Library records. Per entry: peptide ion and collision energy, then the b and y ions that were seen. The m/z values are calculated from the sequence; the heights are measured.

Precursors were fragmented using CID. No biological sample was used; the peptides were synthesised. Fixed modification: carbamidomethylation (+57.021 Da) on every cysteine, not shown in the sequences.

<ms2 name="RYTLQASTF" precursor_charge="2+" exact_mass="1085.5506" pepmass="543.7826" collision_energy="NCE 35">
<masses>166.086 267.134 320.172 331.685 354.166 367.203 410.719 421.219 425.203 461.243 534.303 553.262 662.362 666.346 733.399 767.393 820.431 921.479 930.457</masses>
<heights>2199 6557 437 482 2458 1244 594 802 2499 3281 8847 1022 5937 450 8173 160 9999 6816 18</heights>
<ion>"y1" "y2" "b2" "b5^2+" "y3" "b6^2+" "b7^2+" "b3" "y4" "b8^2+" "b4" "y5" "b5" "y6" "b6" "y7" "b7" "b8" "y8"</ion>
</ms2>

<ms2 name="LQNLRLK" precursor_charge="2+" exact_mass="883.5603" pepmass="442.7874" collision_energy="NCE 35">
<masses>147.113 242.150 260.197 265.195 313.193 322.216 356.193 369.735 386.245 416.298 469.277 529.382 625.378 643.425 738.462 771.484</masses>
<heights>790 2759 476 87 425 332 766 458 3737 2132 394 1231 1847 9999 1721 792</heights>
<ion>"y1" "b2" "y2" "y4^2+" "b5^2+" "y5^2+" "b3" "b6^2+" "y6^2+" "y3" "b4" "y4" "b5" "y5" "b6" "y6"</ion>
</ms2>

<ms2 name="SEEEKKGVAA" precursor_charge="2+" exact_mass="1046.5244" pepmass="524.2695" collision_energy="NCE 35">
<masses>161.092 217.082 223.142 287.190 302.135 317.182 346.124 366.182 394.693 416.232 444.227 445.277 475.167 479.746 573.372 603.262 702.414 731.357 788.378 831.457 887.447 958.484</masses>
<heights>473 1894 17 103 43 49 898 24 633 2531 1629 931 1155 9999 1981 618 1321 1164 157 1888 2076 75</heights>
<ion>"y2" "b2" "y5^2+" "y6^2+" "b5^2+" "y4" "b3" "b6^2+" "b7^2+" "y8^2+" "b8^2+" "y5" "b4" "b9^2+" "y6" "b5" "y7" "b6" "b7" "y8" "b8" "b9"</ion>
</ms2>

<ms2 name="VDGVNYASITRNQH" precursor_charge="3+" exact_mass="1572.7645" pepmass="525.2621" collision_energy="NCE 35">
<masses>156.077 215.103 272.124 284.135 328.167 371.193 384.709 398.178 428.225 463.744 485.235 545.275 554.279 602.297 648.299 651.831 655.327 680.342 709.855 719.336 737.855 768.411 806.368 855.443 919.452 926.480 1020.500 1089.544 1203.587 1302.655</masses>
<heights>168 740 296 24 173 339 83 107 239 750 240 2158 130 5869 69 275 167 9999 145 39 4624 54 50 96 17 59 3 9 4 4</heights>
<ion>"y1" "b2" "b3" "y2" "y5^2+" "b4" "y6^2+" "y3" "y7^2+" "y8^2+" "b5" "y9^2+" "y4" "y10^2+" "b6" "y11^2+" "y5" "y12^2+" "b13^2+" "b7" "y13^2+" "y6" "b8" "y7" "b9" "y8" "b10" "y9" "y10" "y11"</ion>
</ms2>

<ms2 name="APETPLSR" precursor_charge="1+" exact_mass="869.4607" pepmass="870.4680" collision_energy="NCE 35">
<masses>262.151 298.140 375.235 399.187 472.288 496.240 573.336 609.324 696.356 702.378 799.431</masses>
<heights>57 366 55 220 953 104 9999 590 539 2422 304</heights>
<ion>"y2" "b3" "y3" "b4" "y4" "b5" "y5" "b6" "b7" "y6" "y7"</ion>
</ms2>

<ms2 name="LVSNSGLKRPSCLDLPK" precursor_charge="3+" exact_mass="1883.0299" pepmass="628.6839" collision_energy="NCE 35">
<masses>213.160 244.166 293.184 300.192 357.250 373.199 400.237 414.235 465.242 478.288 501.267 543.292 558.288 570.330 585.361 607.340 650.346 663.882 671.372 692.392 706.888 735.909 745.391 764.401 792.930 799.467 820.943 832.423 836.446 869.469 885.980 929.476 955.568 1052.621 1085.577 1213.672 1299.684 1383.778 1412.768</masses>
<heights>191 481 37 99 868 84 164 230 71 142 278 619 2571 366 653 2805 166 156 192 897 601 490 206 3181 864 297 1620 152 9999 225 579 167 29 19 31 6 9 23 15</heights>
<ion>"b2" "y2" "y5^2+" "b3" "y3" "y6^2+" "b8^2+" "b4" "y8^2+" "b9^2+" "b5" "y9^2+" "b6" "b11^2+" "y5" "y10^2+" "b12^2+" "y11^2+" "b7" "y12^2+" "b13^2+" "y13^2+" "y6" "b14^2+" "y14^2+" "b8" "b15^2+" "y7" "y15^2+" "b16^2+" "y16^2+" "y8" "b9" "b10" "y9" "y10" "b12" "y12" "b13"</ion>
</ms2>

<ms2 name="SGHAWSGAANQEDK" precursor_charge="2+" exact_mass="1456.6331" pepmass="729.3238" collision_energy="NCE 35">
<masses>262.140 282.120 342.148 353.157 388.183 391.182 413.186 460.209 470.207 519.241 534.236 539.236 553.249 588.768 598.758 626.268 633.284 657.297 683.290 685.808 704.321 754.327 775.358 825.364 832.380 919.412 939.407 1067.465 1105.491 1176.528 1196.508 1311.535</masses>
<heights>527 1529 139 2932 123 192 82 206 84 401 261 4128 180 617 331 2027 2114 9999 888 1306 2881 1210 551 1966 5366 9286 503 1000 7787 4563 1544 1271</heights>
<ion>"y2" "b3" "b7^2+" "b4" "y7^2+" "y3" "b9^2+" "y9^2+" "b10^2+" "y4" "b11^2+" "b5" "y10^2+" "y11^2+" "b12^2+" "b6" "y5" "y12^2+" "b7" "y13^2+" "y6" "b8" "y7" "b9" "y8" "y9" "b10" "b11" "y10" "y11" "b12" "b13"</ion>
</ms2>

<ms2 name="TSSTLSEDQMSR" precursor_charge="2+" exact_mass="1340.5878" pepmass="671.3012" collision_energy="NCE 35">
<masses>262.151 276.119 377.167 383.163 393.191 483.221 490.251 521.250 533.745 577.261 577.283 620.777 636.277 706.325 765.320 821.352 852.352 949.411 965.436 1066.483 1080.451 1153.515 1167.483 1240.547</masses>
<heights>849 402 546 379 1050 487 1383 1244 564 2722 2722 493 3169 763 2719 630 9999 535 1697 958 1981 1133 438 77</heights>
<ion>"y2" "b3" "b4" "y6^2+" "y3" "y8^2+" "b5" "y4" "y9^2+" "y10^2+" "b6" "y11^2+" "y5" "b7" "y6" "b8" "y7" "b9" "y8" "y9" "b10" "y10" "b11" "y11"</ion>
</ms2>

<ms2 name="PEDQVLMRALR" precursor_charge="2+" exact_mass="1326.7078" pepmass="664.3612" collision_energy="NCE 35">
<masses>227.103 288.203 342.130 359.240 380.237 429.771 470.188 485.245 493.800 515.341 520.763 551.313 569.257 577.305 615.835 646.382 682.341 759.466 813.381 858.534 969.482 986.593 1040.519 1101.620 1153.603 1230.662</masses>
<heights>241 82 471 594 30 68 331 1433 9999 121 250 4152 315 176 270 1719 124 224 179 64 494 88 191 89 1443 7</heights>
<ion>"b2" "y2" "b3" "y3" "y6^2+" "y7^2+" "b4" "b8^2+" "y8^2+" "y4" "b9^2+" "y9^2+" "b5" "b10^2+" "y10^2+" "y5" "b6" "y6" "b7" "y7" "b8" "y8" "b9" "y9" "b10" "y10"</ion>
</ms2>

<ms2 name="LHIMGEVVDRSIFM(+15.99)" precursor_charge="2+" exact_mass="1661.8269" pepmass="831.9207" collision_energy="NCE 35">
<masses>251.150 313.122 364.234 390.707 426.206 440.241 442.221 495.275 513.238 552.296 556.276 575.805 619.322 650.307 669.339 675.864 681.339 706.849 749.398 775.379 780.407 784.366 879.476 883.434 982.503 994.503 1111.545 1150.604 1168.567 1237.636 1299.607 1350.720 1412.691 1497.788 1549.750</masses>
<heights>2282 3469 5239 11 305 49 52 1193 456 716 48 385 1869 136 2780 3330 2551 368 9999 3650 4938 4484 3340 5331 3520 2124 1304 2016 7089 1131 6835 9364 6757 1439 15</heights>
<ion>"b2" "y2" "b3" "b7^2+" "y3" "b8^2+" "y7^2+" "b4" "y4" "b5" "y9^2+" "b10^2+" "b11^2+" "y11^2+" "y5" "b12^2+" "b6" "y12^2+" "b13^2+" "y13^2+" "b7" "y6" "b8" "y7" "y8" "b9" "y9" "b10" "y10" "b11" "y11" "b12" "y12" "b13" "y13"</ion>
</ms2>

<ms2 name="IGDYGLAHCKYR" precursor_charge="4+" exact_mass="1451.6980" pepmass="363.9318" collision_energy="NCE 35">
<masses>156.097 169.595 171.113 175.119 209.441 233.642 255.127 278.806 286.140 313.658 316.501 338.182 372.515 382.187 389.862 414.206 417.706 426.869 428.205 447.212 449.203 466.277 474.248 494.221 502.758 506.225 558.269 584.290 619.309 626.308 641.803 670.314 690.346</masses>
<heights>43 80 265 269 48 30 66 772 295 382 264 68 26 1188 998 217 4421 85 2330 9999 486 90 1649 23 1692 2178 84 2020 265 64 115 15 15</heights>
<ion>"y3^3+" "y2^2+" "b2" "y1" "y4^3+" "y3^2+" "y5^3+" "y6^3+" "b3" "y4^2+" "y7^3+" "y2" "b10^3+" "y5^2+" "y9^3+" "b8^2+" "y6^2+" "b11^3+" "y10^3+" "y11^3+" "b4" "y3" "y7^2+" "b9^2+" "y8^2+" "b5" "b10^2+" "y9^2+" "b6" "y4" "y10^2+" "y11^2+" "b7"</ion>
</ms2>

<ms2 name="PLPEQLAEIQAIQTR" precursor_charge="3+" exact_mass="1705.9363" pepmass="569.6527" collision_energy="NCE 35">
<masses>175.119 211.144 259.158 276.167 294.677 308.197 358.706 404.225 415.248 437.239 479.769 515.288 517.309 565.298 588.346 678.382 700.381 716.405 748.907 749.419 805.449 829.489 878.462 958.532 991.546 1029.569 1119.604 1190.642 1303.726</masses>
<heights>510 569 377 2761 184 156 889 5606 2242 768 5935 1015 9999 34 7974 5042 511 6916 1154 4260 125 771 8324 638 1553 229 392 868 50</heights>
<ion>"y1" "b2" "y4^2+" "y2" "y5^2+" "b3" "y6^2+" "y3" "y7^2+" "b4" "y8^2+" "y9^2+" "y4" "b5" "y5" "b6" "y12^2+" "y6" "y13^2+" "b7" "y14^2+" "y7" "b8" "y8" "b9" "y9" "b10" "b11" "b12"</ion>
</ms2>